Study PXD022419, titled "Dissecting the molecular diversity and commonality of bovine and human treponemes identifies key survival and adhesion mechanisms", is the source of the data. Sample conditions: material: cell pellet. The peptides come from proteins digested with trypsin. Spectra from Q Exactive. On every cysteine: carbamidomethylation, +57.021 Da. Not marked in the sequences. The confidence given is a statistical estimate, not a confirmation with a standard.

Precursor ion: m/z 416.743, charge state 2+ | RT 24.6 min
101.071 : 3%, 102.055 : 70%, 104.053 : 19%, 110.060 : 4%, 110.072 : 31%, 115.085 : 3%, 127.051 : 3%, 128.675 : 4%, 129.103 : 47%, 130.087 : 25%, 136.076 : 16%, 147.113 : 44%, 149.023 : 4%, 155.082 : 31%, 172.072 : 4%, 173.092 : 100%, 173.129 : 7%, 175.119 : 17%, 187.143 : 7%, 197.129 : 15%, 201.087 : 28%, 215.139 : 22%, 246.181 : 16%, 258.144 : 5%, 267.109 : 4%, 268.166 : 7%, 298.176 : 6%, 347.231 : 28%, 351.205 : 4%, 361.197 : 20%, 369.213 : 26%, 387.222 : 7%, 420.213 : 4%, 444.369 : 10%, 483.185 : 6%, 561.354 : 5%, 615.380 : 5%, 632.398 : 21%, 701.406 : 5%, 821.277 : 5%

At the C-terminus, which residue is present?
K (lysine).

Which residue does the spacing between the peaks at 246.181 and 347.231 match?
The interval measures 101.050 and matches threonine (T), residue mass 101.048.

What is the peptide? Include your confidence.
AEATITVK (0.99)

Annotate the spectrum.
173.092	a2
102.055	E immonium
129.103	y1-H2O
147.113	y1
201.087	b2
347.231	y3
130.087	y1-NH3
632.398	y6
246.181	y2
387.222	ATIT internal

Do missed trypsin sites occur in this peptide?
Zero missed sites.

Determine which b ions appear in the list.
b2.

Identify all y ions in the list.
y1, y2, y3 and y6.

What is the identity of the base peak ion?
At m/z 173.092 the ion is a2, which denotes the first 2 residues (AE), charge 1+, minus CO.